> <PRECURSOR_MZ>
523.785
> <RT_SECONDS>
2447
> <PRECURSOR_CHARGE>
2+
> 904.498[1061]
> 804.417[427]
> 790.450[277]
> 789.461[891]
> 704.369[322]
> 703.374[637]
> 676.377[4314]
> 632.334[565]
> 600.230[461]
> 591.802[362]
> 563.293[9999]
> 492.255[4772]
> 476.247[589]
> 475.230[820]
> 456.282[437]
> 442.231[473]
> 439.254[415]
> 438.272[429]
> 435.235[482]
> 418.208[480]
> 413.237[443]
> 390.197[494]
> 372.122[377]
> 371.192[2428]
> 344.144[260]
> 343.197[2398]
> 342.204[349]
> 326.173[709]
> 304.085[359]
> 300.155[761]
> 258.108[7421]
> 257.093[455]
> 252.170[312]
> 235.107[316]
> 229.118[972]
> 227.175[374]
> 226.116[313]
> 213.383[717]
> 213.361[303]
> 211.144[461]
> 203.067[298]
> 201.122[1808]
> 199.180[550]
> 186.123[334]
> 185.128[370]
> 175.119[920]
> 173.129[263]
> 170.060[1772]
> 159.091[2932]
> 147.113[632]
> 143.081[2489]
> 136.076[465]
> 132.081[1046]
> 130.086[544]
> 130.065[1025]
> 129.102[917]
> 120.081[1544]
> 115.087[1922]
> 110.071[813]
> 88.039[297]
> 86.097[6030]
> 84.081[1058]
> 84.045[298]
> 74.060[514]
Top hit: AADLIAGPYR
Confidence in the match: 0.99
Next best: none
Mods: none; Intensity explained: 67%; Cleavages seen: 7 of 9; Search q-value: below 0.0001
Explained peaks:
immonium L/I 86.097
immonium D 88.039
a2 115.087
immonium Y 136.076
b2 143.081
y1 175.119
internal IA 185.128
internal LI-CO 199.180
internal DL-CO 201.122
internal AGP 226.116
internal LI 227.175
internal DL 229.118
b3 258.108
internal ADL 300.155
internal DLI 342.204
a4 343.197
b4 371.192
internal ADLI 413.237
y3-NH3 418.208
y3 435.235
y4-NH3 475.230
y4 492.255
y5 563.293
y6 676.377
y7 789.461
Looks chimeric with: WSDIDFTANKNEK, charge 3, m/z 523.25; its peaks: y1 147.113, y3 390.197, y5 632.334, y6 703.374, y7 804.417

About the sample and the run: Sample from Maribacter sp. MAR_2009_72. Sample details: strain: MAR_2009_72 (DSM 29384); material: cells; medium: HaHa_100V with 0.3 g/L casamino acids; treatment: galactose; dose: 2 g/L; time: harvest at OD600 0.25. Proteins were digested with trypsin. MS2 spectra: HCD, acquired on Q Exactive HF.